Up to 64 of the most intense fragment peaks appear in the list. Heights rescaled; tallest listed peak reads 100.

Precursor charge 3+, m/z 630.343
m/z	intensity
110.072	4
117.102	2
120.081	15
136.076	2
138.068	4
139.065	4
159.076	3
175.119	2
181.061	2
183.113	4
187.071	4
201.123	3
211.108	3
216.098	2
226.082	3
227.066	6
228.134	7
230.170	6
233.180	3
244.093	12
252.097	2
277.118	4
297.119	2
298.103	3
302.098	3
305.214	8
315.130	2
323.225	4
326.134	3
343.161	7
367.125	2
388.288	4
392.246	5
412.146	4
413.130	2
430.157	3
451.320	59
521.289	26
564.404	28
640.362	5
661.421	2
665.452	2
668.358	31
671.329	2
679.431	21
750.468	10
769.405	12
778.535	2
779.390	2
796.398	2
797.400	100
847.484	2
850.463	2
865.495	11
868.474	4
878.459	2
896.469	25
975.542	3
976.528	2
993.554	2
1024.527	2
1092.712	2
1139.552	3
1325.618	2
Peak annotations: 451.320 y1 +K(+304.21); 564.404 y2 +L; 679.431 y3 +D; 750.468 y4 +A; 865.495 y5 +D; 993.554 y6 +Q; 392.246 b1 +(+304.21)-S; 521.289 b2 +E; 668.358 b3 +F; 797.400 b4 +E; 896.469 b5 +V; 1024.527 b6 +Q; 1139.552 b7 +D; 1325.618 b9 +AD; 661.421 y3-H2O; 847.484 y5-H2O; 975.542 y6-H2O; 976.528 y6-NH3; 779.390 b4-H2O; 878.459 b5-H2O; 640.362 a3; 769.405 a4; 868.474 a5; 159.076 internal-DA-CO; 187.071 internal-DA; 216.098 internal-QD-CO; 228.134 internal-VQ; 244.093 internal-QD; 277.118 internal-EF; 302.098 internal-DAD; 315.130 internal-QDA; 343.161 internal-VQD; 430.157 internal-QDAD; 120.081 immonium F; 305.214 cleaved tag
Candidate: (+304.21)-SEFEVQDADLK(+304.21) - 99%
Theoretical neutral mass: 1888.0075 Da | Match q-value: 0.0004 | Protein: Proliferation-associated protein 2G4 (PA2G4, A0A9F5II17) | Protein positions: 291-301 | Organism: Python bivittatus | Measured neutral mass: 1888.007 Da | Order not fixed by the main ion series: none

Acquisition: The analysed material came from Python bivittatus. Sample conditions: material: heart ventricle tissue; mixed: pooled feeding timepoints (TMT multiplex). The peptides come from proteins digested with trypsin. Which instrument? Q Exactive HF-X. Processing: isotope clusters collapsed and converted to charge 1; other peaks left as measured.